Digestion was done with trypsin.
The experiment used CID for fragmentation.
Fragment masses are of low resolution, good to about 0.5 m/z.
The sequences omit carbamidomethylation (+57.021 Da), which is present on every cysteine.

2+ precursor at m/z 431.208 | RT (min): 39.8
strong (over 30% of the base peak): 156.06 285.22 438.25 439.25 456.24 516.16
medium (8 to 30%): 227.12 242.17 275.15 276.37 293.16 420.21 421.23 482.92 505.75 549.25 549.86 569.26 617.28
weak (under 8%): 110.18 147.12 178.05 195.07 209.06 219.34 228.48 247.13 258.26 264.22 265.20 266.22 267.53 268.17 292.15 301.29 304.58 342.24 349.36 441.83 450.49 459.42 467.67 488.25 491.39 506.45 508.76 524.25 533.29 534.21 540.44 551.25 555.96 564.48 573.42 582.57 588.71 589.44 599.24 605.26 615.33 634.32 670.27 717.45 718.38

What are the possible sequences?
EYIQTAH
Confidence: 0.95

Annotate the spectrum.
immonium H = 110.18; y1 = 156.06; y2-H2O = 209.06; y2 = 227.12; a2 = 265.20; b2-H2O = 275.15; y5-H2O++ = 276.37; y5++ = 285.22; b2 = 293.16; y4 = 456.24; b4-H2O = 516.16; b4 = 534.21; y5-H2O = 551.25; y5 = 569.26; b5-H2O = 617.28

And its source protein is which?
D-glycero-beta-D-manno-heptose-7-phosphate kinase (B9G79_14855, A0A1Z3NBA1, Bdellovibrio bacteriovorus), residues 336 to 342 (not unique: other genes encoding it, 2).